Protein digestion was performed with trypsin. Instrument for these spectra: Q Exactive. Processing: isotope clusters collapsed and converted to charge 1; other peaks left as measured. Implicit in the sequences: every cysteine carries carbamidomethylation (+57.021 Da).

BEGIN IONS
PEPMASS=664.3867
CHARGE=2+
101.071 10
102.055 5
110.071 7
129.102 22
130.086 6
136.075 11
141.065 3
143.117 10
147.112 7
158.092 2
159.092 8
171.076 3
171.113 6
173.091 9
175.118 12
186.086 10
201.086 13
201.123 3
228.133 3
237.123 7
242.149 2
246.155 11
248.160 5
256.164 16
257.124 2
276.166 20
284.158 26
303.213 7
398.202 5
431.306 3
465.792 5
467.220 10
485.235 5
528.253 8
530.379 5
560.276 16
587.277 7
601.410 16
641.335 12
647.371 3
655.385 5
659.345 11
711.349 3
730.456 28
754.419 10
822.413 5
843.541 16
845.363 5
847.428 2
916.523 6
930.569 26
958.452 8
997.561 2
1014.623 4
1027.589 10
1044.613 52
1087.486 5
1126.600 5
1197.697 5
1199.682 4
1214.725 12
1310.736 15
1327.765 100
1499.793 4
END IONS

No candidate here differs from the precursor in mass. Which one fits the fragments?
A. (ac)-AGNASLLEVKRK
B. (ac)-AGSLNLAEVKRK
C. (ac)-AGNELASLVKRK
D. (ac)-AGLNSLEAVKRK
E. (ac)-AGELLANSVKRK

Choice D, (ac)-AGLNSLEAVKRK. How many b and y ions does each candidate match? 6 for A, 9 for B, 6 for C, 15 for D and 6 for E.

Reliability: confident, 99%
Assigned peaks:
| m/z | ion |
|---|---|
| 102.055 | imm E |
| 129.102 | y1-H2O |
| 130.086 | y1-NH3 |
| 147.112 | y1 |
| 171.076 | b2 |
| 256.164 | a3 |
| 284.158 | b3 |
| 303.213 | y2 |
| 398.202 | b4 |
| 431.306 | y3 |
| 465.792 | y8(2+) |
| 467.220 | b5-H2O |
| 485.235 | b5 |
| 530.379 | y4 |
| 601.410 | y5 |
| 655.385 | parent-H2O(2+) |
| 730.456 | y6 |
| 843.541 | y7 |
| 930.569 | y8 |
| 1027.589 | y9-NH3 |
| 1044.613 | y9 |
| 1197.697 | y11-NH3 |
| 1214.725 | y11 |
| 1327.765 | parent |